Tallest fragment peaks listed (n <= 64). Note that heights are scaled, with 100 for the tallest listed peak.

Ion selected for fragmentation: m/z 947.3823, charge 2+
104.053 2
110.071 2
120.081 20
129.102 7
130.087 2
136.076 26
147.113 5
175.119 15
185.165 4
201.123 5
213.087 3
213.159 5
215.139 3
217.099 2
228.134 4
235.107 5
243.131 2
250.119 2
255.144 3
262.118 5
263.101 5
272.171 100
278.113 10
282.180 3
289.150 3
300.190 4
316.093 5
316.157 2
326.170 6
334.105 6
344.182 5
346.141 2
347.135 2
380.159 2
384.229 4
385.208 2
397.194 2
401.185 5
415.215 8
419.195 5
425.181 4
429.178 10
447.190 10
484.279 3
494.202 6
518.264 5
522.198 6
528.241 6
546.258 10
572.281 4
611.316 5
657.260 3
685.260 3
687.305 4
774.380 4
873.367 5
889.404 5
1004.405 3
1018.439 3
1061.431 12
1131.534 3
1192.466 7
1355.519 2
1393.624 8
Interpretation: GGYFNYMGMADDANDPR
Reliability: 99%
Modified residues: none; Formula: C80H112N22O28S2; Calculated monoisotopic mass: 1892.7458 Da; Cleavages seen: 11 of 16; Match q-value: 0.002; Protein: Uncharacterized protein (PCOR1329_LOCUS57802, A0ABN9VJQ2); Location: 181-197; Measured neutral mass: 1892.750 Da
Peak identities:
104.053 2 imm M
110.071 2 none
120.081 20 imm F
129.102 7 none
130.087 2 none
136.076 26 imm Y
147.113 5 none
175.119 15 y1
185.165 4 none
201.123 5 none
213.087 3 int DP
213.159 5 none
215.139 3 none
217.099 2 none
228.134 4 none
235.107 5 none
243.131 2 none
250.119 2 a3
255.144 3 y2-NH3
262.118 5 int FN
263.101 5 none
272.171 100 y2
278.113 10 b3
282.180 3 none
289.150 3 none
300.190 4 none
316.093 5 none
316.157 2 none
326.170 6 none
334.105 6 none
344.182 5 none
346.141 2 none
347.135 2 none
380.159 2 none
384.229 4 none
385.208 2 none
397.194 2 none
401.185 5 none
415.215 8 none
419.195 5 none
425.181 4 b4
429.178 10 none
447.190 10 none
484.279 3 none
494.202 6 none
518.264 5 none
522.198 6 b5-NH3
528.241 6 none
546.258 10 none
572.281 4 y5
611.316 5 none
657.260 3 none
685.260 3 b6-NH3
687.305 4 y6
774.380 4 none
873.367 5 y8
889.404 5 none
1004.405 3 y9
1018.439 3 none
1061.431 12 y10
1131.534 3 none
1192.466 7 y11
1355.519 2 y12
1393.624 8 none

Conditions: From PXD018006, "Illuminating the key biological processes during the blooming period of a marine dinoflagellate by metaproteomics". This sample is of Prorocentrum donghaiense origin. Sample conditions: material: cells (field phytoplankton); setting: coastal sea, dinoflagellate bloom area; extract: tryptic peptides, high-pH reversed-phase fraction. Enzymatic digestion was performed using trypsin. Mass spectrometer Q Exactive HF, fragmentation HCD.